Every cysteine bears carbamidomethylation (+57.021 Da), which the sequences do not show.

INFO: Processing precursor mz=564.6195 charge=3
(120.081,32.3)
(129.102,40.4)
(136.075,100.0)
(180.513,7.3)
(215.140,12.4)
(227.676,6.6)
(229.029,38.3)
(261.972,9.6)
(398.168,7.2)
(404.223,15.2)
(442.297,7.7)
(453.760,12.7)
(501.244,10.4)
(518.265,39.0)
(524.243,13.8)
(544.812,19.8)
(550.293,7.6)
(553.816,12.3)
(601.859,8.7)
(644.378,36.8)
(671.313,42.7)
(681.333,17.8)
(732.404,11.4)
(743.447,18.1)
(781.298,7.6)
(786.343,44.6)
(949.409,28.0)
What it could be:
1) KTLVMAVYDFDRFS (confidence 0.90)
Modifications: none; Calculated mass: 1690.8389 Da; Error: -1.3 ppm; Intensity explained: 57%; Cleavages seen: 6 of 13; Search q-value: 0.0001; From protein: Synaptotagmin-1 (SYT1, P21579); Protein positions: 223-236; Neutral mass: 1690.837 Da; Residues the ladder does not order: K1-V4, M5-A6, D11-S14
Peak annotations:
m/z 524.243: y4
m/z 671.313: y5
m/z 786.343: y6
m/z 949.409: y7
m/z 442.297: b4
m/z 644.378: b6
m/z 743.447: b7
m/z 453.760: b8^2
m/z 215.140: TL internal
m/z 120.081: Imm-F
m/z 136.075: Imm-Y

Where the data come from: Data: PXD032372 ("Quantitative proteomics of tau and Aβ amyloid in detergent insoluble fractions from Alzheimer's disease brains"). Source species: Homo sapiens. Experimental condition: material: frontal cortex; clinical group: Alzheimer's disease. The digesting enzyme was Lys-N. Note that the data were acquired on Orbitrap Eclipse with HCD fragmentation.